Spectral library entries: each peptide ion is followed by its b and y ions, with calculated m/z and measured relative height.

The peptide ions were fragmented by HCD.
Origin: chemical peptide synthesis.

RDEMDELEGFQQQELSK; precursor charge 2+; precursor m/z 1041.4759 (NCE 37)
147.113 36 y1
234.145 67 y2
272.135 24 b2
347.229 32 y3
401.178 20 b3
476.271 20 y4
509.711 5 b8++
532.218 13 b4
604.330 9 y5
647.245 100 b5
732.389 7 y6
739.814 5 b12++
776.288 54 b6
889.372 39 b7
1018.415 64 b8
1075.436 54 b9
1222.505 45 b10
1350.563 41 b11
1478.622 20 b12
1735.723 7 b14

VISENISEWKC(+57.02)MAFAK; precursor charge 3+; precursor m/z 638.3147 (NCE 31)
147.113 32 y1
183.113 4 y3++
213.160 40 b2
218.150 26 y2
300.192 4 b3
365.218 16 y3
428.214 2 y7++
436.255 10 y4
521.254 4 y8++
567.296 7 y5
585.775 3 y9++
629.291 20 y10++
685.833 8 y11++
727.327 20 y6
742.855 24 y12++
807.376 11 y13++
850.892 100 y14++
855.422 17 y7
907.434 16 y15++
1041.501 19 y8
1170.543 10 y9
1257.575 34 y10
1370.660 3 y11

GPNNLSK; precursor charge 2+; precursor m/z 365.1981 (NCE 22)
147.113 30 y1
155.081 24 b2
234.145 26 y2
288.161 2 y5++
336.687 100 y6++
347.229 10 y3
461.272 19 y4
496.251 3 b5
575.315 94 y5
672.367 3 y6

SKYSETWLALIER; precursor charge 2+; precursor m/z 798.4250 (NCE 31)
175.119 15 y1
216.134 70 b2
304.162 10 y2
379.198 38 b3
417.246 13 y3
466.230 10 b4
530.330 16 y4
595.272 12 b5
601.367 39 y5
690.862 1 y11++
696.320 6 b6
714.451 35 y6
754.909 13 y12++
882.399 4 b7
900.530 43 y7
995.483 7 b8
1001.578 54 y8
1066.520 3 b9
1130.620 28 y9
1179.604 3 b10
1217.652 87 y10
1292.688 2 b11
1380.716 100 y11
1421.731 1 b12

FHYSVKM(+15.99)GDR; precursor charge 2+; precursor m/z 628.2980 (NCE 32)
175.119 31 y1
285.135 100 b2
448.198 27 b3
554.764 31 y9++
622.298 8 y5
808.398 32 y7
971.461 69 y8